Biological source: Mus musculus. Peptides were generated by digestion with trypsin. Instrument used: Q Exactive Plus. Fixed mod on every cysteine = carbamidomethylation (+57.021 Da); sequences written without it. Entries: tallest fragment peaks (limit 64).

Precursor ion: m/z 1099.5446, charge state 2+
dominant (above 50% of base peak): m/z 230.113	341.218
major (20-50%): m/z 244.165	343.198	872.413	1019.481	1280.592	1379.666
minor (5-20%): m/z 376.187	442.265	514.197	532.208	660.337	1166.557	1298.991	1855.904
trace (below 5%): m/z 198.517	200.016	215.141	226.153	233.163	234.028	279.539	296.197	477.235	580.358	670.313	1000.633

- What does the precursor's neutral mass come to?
  First m/z − 1.00728, then × 2: 2197.075 Da.

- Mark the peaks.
  244.165	y2
341.218	y3
442.265	y4
660.337	y6
872.413	y8
1019.481	y9
1166.557	y10
1280.592	y11
1379.666	y12
1855.904	y16
230.113	b2
343.198	b3
226.153	y2-H2O
215.141	int TL
376.187	int LFD
477.235	int LFDT
532.208	int PDSMT

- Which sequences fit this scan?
  TQLFDTLVNFFPDSMTPPK
Assignment confidence: confident
Alternative assignments: -